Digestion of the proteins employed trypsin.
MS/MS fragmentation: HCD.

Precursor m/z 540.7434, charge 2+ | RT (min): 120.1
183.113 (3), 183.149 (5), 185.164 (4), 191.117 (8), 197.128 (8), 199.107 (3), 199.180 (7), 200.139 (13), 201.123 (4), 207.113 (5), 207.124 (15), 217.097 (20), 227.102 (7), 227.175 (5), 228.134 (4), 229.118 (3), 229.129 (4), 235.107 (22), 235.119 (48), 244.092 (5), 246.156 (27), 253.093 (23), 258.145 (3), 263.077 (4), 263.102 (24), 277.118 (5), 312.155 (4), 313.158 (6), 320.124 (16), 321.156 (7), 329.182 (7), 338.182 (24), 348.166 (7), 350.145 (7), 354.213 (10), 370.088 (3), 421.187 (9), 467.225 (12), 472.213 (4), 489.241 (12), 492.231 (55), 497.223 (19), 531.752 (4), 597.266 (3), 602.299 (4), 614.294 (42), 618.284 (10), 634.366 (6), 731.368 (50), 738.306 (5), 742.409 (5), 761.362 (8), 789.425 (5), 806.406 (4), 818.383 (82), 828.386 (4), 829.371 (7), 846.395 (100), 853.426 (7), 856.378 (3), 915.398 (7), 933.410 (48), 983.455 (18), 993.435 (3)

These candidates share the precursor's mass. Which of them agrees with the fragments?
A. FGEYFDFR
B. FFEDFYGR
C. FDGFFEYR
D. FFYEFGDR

C fits best. Count the b and y ions that match: 1 for A, 1 for B, 8 for C and 1 for D.

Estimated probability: 99%
Fragment annotation: 338.182 is y2 +YR; 467.225 is y3 +E; 614.294 is y4 +F; 761.362 is y5 +F; 818.383 is y6 +G; 933.410 is y7 +D; 263.102 is b2 +FD; 320.124 is b3 +G; 321.156 is y2-NH3; 597.266 is y4-NH3; 915.398 is y7-H2O; 235.107 is a2